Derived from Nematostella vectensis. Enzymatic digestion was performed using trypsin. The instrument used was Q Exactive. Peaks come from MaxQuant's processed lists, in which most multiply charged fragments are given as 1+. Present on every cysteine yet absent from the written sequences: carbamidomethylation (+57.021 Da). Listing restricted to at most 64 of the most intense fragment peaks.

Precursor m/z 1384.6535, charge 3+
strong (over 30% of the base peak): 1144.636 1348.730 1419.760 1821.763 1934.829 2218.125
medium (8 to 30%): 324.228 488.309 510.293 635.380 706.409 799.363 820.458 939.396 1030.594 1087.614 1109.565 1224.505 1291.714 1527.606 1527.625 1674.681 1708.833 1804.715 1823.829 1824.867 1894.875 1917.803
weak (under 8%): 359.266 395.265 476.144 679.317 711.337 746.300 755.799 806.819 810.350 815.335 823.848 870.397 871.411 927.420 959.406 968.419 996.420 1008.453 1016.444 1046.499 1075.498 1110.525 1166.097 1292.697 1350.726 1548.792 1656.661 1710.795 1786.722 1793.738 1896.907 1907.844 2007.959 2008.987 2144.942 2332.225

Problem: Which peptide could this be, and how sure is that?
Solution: ADQINHMEGNNSTDFFLPILADCEAGFGGPLNAFELVK
Conf.: 0.99

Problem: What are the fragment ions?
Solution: {"324.228": "int(LPI)", "359.266": "y3", "395.265": "int(PILA)", "476.144": "int(ADCE)", "488.309": "y4", "510.293": "int(PILAD)", "635.380": "y5", "679.317": "b6", "706.409": "y6", "755.799": "b14-NH3++", "810.350": "b7", "820.458": "y7", "939.396": "b8", "959.406": "b17-NH3++", "968.419": "a9", "996.420": "b9", "1016.444": "b18++", "1030.594": "y9", "1087.614": "y10", "1109.565": "y21++", "1144.636": "y11", "1166.097": "y22++", "1224.505": "b11", "1291.714": "y12", "1348.730": "y13", "1419.760": "y14", "1527.606": "b14", "1548.792": "y15", "1656.661": "b15-H2O", "1674.681": "b15", "1708.833": "y16", "1804.715": "b16-NH3", "1821.763": "b16", "1894.875": "y18", "1917.803": "b17-NH3", "1934.829": "b17", "2007.959": "y19", "2144.942": "b19", "2218.125": "y21"}

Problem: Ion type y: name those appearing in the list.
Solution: y3, y4, y5, y6, y7, y9, y10, y11, y12, y13, y14, y15, y16, y18, y19, y21 and y22.